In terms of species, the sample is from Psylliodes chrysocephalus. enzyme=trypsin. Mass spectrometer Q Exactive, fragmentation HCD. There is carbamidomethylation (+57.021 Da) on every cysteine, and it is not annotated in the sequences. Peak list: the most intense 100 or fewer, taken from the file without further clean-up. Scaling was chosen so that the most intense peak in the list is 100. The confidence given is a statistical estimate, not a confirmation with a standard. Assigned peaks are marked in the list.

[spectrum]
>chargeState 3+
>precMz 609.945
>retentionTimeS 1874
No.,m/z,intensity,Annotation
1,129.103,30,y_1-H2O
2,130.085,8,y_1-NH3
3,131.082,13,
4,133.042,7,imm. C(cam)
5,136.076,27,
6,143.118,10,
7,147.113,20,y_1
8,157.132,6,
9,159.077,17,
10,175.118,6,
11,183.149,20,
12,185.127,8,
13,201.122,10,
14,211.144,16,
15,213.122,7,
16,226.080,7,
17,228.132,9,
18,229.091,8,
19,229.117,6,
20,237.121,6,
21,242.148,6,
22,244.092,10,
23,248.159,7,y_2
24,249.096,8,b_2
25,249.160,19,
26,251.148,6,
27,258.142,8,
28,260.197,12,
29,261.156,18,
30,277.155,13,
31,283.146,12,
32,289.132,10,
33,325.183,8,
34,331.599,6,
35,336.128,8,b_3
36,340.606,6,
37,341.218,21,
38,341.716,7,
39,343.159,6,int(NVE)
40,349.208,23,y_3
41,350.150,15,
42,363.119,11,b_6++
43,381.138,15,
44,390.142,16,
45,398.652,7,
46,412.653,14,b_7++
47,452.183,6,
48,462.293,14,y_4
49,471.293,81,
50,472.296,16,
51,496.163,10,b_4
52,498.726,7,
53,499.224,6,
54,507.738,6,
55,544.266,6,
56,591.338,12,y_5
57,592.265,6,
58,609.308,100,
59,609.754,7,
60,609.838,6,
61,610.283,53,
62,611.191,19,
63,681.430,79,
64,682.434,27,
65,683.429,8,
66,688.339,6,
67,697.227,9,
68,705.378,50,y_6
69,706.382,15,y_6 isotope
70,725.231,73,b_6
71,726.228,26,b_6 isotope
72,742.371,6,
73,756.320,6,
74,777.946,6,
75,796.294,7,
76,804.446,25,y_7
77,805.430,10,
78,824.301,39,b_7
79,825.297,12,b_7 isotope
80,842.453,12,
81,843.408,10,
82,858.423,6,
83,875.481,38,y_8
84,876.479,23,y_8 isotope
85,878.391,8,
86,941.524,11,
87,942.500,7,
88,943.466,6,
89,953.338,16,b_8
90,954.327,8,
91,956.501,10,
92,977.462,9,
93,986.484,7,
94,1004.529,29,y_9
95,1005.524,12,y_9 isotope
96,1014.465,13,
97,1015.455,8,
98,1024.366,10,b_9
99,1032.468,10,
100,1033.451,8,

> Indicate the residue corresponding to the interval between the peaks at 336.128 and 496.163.
gap=160.035; residue=cysteine (C) with carbamidomethylation; residue mass=160.031

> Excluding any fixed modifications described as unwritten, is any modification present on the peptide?
Yes, the peptide carries cyclisation to pyroglutamate on the N-terminus.

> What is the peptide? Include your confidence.
[Gln->pyro-Glu]-QHSCDNVEAVNEITTK (0.99)

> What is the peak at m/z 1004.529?
You are looking at y_9 at m/z 1004.529, which corresponds to the last 9 residues (EAVNEITTK), charge 1+.

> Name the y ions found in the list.
y1, y2, y3, y4, y5, y6, y7, y8 and y9.

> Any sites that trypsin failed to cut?
Missed cleavages: none.

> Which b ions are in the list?
b2, b3, b4, b6, b7, b8 and b9.